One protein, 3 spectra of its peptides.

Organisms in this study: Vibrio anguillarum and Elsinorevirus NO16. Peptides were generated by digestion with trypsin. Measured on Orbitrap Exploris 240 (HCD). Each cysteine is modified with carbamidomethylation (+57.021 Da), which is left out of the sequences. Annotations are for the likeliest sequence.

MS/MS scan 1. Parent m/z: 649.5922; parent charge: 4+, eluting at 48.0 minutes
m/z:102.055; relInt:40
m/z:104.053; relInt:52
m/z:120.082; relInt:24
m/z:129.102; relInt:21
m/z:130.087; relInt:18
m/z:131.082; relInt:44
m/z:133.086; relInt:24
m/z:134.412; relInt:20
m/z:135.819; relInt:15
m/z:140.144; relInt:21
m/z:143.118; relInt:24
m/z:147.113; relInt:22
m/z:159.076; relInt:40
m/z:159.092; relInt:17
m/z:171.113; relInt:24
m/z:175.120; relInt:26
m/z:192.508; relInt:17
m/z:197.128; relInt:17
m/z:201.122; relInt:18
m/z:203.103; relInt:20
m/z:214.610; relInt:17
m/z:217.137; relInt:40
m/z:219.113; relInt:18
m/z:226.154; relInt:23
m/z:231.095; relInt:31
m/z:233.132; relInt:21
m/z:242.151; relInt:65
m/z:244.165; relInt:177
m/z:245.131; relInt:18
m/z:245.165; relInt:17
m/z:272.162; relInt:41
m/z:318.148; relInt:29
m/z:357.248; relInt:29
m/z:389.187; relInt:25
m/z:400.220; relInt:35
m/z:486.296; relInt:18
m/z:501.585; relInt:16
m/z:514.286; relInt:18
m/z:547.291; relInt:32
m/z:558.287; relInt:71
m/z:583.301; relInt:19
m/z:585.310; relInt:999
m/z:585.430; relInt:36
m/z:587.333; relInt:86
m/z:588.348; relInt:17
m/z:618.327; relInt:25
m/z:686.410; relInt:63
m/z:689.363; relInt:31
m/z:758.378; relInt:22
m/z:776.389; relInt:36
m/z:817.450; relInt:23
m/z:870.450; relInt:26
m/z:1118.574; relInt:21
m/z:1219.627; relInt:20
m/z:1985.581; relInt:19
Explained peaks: 147.113 = y1, 244.165 = y2, 357.248 = y3, 486.296 = y4, 587.333 = y5, 686.410 = y6, 817.450 = y7, 1118.574 = y10, 1219.627 = y11, 159.076 = b2, 272.162 = b3, 400.220 = b4, 547.291 = b5, 618.327 = b6, 689.363 = b7, 776.389 = b8, 129.102 = y1-H2O, 130.087 = y1-NH3, 226.154 = y2-H2O, 758.378 = b8-H2O, 131.082 = a2, 242.151 = internal AGL, 318.148 = internal GLM[Oxidation], 389.187 = internal AGLM[Oxidation], 102.055 = immonium E, 104.053 = immonium M, 120.082 = immonium F
Top hit: SALQFAASVAGLM[Oxidation]ITTEAMVTELPK, 0.99

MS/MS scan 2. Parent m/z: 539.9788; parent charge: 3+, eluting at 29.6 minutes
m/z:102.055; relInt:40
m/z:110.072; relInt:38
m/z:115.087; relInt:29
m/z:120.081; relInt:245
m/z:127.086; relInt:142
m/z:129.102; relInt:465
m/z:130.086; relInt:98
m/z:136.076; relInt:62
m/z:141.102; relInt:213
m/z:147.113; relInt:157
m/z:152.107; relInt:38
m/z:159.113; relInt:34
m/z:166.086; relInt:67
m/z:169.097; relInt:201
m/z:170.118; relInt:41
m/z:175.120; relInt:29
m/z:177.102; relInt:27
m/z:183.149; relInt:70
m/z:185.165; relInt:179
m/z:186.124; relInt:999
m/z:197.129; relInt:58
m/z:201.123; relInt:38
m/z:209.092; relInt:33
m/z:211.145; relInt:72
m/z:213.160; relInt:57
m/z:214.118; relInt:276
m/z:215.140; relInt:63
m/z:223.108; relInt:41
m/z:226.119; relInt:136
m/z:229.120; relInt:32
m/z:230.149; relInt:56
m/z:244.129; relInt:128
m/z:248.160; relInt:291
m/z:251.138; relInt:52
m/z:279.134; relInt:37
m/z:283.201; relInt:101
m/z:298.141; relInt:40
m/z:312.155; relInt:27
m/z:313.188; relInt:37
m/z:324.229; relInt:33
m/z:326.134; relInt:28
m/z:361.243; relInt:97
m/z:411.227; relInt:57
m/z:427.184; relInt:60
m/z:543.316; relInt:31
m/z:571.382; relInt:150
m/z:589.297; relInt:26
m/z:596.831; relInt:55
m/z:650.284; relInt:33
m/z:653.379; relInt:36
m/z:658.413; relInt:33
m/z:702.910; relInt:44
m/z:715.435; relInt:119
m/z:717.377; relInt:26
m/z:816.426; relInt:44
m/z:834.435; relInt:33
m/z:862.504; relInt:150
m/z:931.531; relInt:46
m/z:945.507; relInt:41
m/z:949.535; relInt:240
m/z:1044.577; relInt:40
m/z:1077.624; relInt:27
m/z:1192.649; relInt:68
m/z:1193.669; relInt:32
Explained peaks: 147.113 = y1, 248.160 = y2, 361.243 = y3, 571.382 = y5, 658.413 = y6, 715.435 = y7, 862.504 = y8, 949.535 = y9, 1077.624 = y10, 1192.649 = y11, 596.831 = y11++, 653.379 = y12++, 702.910 = y13++, 214.118 = b2, 313.188 = b3, 129.102 = y1-H2O, 130.086 = y1-NH3, 230.149 = y2-H2O, 931.531 = y9-H2O, 186.124 = a2, 183.149 = internal PI-CO, 185.165 = internal VI-CO, 197.129 = internal IT-H2O, 201.123 = internal ID-CO, 211.145 = internal PI, 213.160 = internal VI, 215.140 = internal IT, 229.120 = internal ID, 244.129 = internal DK, 324.229 = internal PII, 120.081 = immonium F
Top hit: NVVIDKSFGSPIITK, 0.99

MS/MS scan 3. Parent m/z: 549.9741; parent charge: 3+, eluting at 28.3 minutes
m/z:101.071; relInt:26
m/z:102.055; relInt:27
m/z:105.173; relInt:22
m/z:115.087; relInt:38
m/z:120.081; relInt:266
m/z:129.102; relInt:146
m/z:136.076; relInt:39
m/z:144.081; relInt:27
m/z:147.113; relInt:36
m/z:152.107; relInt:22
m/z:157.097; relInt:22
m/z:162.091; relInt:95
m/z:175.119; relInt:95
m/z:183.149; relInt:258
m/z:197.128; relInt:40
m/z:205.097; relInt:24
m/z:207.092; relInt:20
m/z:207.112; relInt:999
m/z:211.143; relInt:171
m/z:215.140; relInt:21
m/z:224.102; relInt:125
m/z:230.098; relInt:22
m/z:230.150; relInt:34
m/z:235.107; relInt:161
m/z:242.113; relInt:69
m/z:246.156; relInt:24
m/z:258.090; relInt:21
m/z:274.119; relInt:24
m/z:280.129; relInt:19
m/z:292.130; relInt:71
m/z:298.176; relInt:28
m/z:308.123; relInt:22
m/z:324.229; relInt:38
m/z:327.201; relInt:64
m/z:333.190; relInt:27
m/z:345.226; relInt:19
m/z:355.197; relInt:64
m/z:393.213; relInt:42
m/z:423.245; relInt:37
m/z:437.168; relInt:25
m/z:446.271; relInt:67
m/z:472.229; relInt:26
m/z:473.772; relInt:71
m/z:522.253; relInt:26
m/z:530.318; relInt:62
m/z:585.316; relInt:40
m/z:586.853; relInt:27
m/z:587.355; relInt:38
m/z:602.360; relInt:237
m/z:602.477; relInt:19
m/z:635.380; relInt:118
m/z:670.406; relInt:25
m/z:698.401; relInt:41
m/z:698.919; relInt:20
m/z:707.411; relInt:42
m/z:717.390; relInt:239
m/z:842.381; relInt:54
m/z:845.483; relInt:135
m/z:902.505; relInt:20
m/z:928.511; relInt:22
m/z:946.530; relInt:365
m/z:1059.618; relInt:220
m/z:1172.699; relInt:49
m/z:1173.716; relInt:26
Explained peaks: 175.119 = y1, 246.156 = y2, 345.226 = y3, 446.271 = y4, 602.360 = y6, 717.390 = y7, 845.483 = y8, 423.245 = y8++, 946.530 = y9, 473.772 = y9++, 1059.618 = y10, 530.318 = y10++, 1172.699 = y11, 586.853 = y11++, 635.380 = y12++, 707.411 = y14++, 235.107 = b2, 292.130 = b3, 928.511 = y9-H2O, 698.401 = y14-H2O++, 274.119 = b3-H2O, 207.112 = a2, 129.102 = internal GV-CO, 157.097 = internal GV, 183.149 = internal PI-CO, 197.128 = internal IT-H2O, 205.097 = internal FG, 211.143 = internal PI, 215.140 = internal IT, 224.102 = internal GSP-H2O, 230.150 = internal TK, 242.113 = internal GSP, 298.176 = internal SPI, 324.229 = internal PII, 355.197 = internal GSPI, 120.081 = immonium F, 587.355 = y11++ 13C
Top hit: SFGSPIITKDGVTVAR, 0.99

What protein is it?
Chaperonin GroEL (groL, A0ABD4KMS5, Vibrio anguillarum).

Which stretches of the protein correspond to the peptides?
NVVIDKSFGSPIITK (37-51), SFGSPIITKDGVTVAR (43-58), SALQFAASVAGLMITTEAMVTELPK (502-526).

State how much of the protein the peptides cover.
9% of the sequence (47 out of 544 residues).